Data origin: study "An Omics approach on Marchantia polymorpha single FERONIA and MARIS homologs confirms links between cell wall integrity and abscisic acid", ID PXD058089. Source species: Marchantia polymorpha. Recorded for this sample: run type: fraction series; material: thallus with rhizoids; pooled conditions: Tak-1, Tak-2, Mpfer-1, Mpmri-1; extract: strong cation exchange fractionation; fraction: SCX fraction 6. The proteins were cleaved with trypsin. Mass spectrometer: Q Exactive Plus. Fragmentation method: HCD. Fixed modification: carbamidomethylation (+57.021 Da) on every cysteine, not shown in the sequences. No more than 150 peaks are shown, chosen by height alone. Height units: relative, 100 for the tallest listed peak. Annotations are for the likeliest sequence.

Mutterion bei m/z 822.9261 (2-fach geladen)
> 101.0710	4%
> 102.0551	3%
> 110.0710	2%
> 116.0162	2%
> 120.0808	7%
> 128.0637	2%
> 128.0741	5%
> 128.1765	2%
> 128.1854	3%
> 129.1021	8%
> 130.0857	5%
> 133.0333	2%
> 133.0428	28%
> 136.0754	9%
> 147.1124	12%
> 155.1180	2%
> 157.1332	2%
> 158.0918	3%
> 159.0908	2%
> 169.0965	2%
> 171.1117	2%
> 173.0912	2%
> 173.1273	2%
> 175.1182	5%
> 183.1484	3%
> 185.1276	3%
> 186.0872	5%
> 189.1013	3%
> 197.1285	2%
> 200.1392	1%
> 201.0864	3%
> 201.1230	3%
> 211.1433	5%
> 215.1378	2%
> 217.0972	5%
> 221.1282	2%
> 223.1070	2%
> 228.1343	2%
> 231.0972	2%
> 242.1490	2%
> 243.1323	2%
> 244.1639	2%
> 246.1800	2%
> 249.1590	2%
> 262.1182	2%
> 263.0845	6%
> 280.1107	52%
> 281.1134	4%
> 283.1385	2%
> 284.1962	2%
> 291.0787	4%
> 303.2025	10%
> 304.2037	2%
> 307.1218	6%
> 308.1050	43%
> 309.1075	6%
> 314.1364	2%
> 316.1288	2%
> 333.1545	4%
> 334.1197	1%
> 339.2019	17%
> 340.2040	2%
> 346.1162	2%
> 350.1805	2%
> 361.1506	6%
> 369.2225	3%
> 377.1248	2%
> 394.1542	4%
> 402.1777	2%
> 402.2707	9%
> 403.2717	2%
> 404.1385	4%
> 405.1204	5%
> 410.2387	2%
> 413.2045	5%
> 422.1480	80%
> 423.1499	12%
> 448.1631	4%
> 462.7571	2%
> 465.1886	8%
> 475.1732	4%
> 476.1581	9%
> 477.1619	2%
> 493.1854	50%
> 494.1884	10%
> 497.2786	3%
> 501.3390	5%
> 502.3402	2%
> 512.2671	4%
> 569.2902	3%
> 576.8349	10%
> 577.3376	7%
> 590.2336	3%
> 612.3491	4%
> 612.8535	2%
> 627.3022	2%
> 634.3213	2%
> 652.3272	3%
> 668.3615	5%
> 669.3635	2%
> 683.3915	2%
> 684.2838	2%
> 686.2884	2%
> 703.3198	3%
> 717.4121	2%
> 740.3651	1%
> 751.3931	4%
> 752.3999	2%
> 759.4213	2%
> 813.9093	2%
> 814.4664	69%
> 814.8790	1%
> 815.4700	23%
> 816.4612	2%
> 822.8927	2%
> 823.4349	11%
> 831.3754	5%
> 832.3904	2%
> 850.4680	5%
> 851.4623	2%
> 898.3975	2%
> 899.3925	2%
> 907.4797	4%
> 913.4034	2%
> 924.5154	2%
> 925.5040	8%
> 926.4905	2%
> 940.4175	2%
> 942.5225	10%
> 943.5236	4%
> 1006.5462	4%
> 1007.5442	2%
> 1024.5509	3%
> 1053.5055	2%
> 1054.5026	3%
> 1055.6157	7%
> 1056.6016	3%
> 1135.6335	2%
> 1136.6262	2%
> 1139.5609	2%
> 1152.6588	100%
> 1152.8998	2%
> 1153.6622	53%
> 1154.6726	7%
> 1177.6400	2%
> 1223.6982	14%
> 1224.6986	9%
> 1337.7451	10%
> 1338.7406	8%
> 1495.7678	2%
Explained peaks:
  101.0710 immonium Q
  102.0551 immonium E
  120.0808 immonium F
  129.1021 y1-H2O
  130.0857 y1-NH3
  133.0428 a1
  147.1124 y1
  158.0918 NA-CO internal
  169.0965 AP internal
  183.1484 PL-CO internal
  186.0872 NA internal
  211.1433 PL internal
  242.1490 LQ internal
  246.1800 y2
  262.1182 FN internal
  280.1107 a2
  281.1134 a2 iso1
  283.1385 NAP internal
  303.2025 y3
  304.2037 y3 iso1
  308.1050 b2
  309.1075 b2 iso1
  314.1364 PSE internal
  333.1545 FNA internal
  339.2019 PLQ internal
  340.2040 PLQ internal iso1
  394.1542 a3
  402.2707 y4
  403.2717 y4 iso1
  404.1385 b3-H2O
  405.1204 b3-NH3
  410.2387 APLQ internal
  413.2045 PSEV internal
  422.1480 b3
  423.1499 b3 iso1
  462.7571 y9-H2O++
  465.1886 a4
  475.1732 b4-H2O
  476.1581 b4-NH3
  477.1619 b4-NH3 iso1
  493.1854 b4
  494.1884 b4 iso1
  501.3390 y5
  502.3402 y5 iso1
  512.2671 PSEVV internal
  569.2902 PSEVVG internal
  576.8349 y11++
  577.3376 y11++ iso1
  590.2336 b5
  612.3491 y12++
  612.8535 y12++ iso1
  652.3272 PLQPSE internal
  686.2884 b6-NH3
  703.3198 b6
  717.4121 y7
  813.9093 parent-H2O++
  814.4664 y8
  815.4700 y8 iso1
  831.3754 b7
  924.5154 y9-H2O
  925.5040 y9-NH3
  942.5225 y9
  943.5236 y9 iso1
  1055.6157 y10
  1135.6335 y11-NH3
  1152.6588 y11
  1153.6622 y11 iso1
  1154.6726 y11 iso2
  1223.6982 y12
  1224.6986 y12 iso1
  1337.7451 y13
  1338.7406 y13 iso1
ID: CFNAPLQPSEVVGVK, probability 99%
Modifications: only the fixed ones | Elemental formula: C73H117N19O22S | Monoisotopic mass: 1643.8341 Da | Share of listed intensity explained: 80% | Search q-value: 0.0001 | Protein match: Mitochondrial Rho GTPase (AXG93_4530s1130, A0A176VVL6) | Location: 218-232 | Species: Marchantia polymorpha | Observed mass: 1643.838 Da | Residues the ladder does not order: C1-F2, S9-E10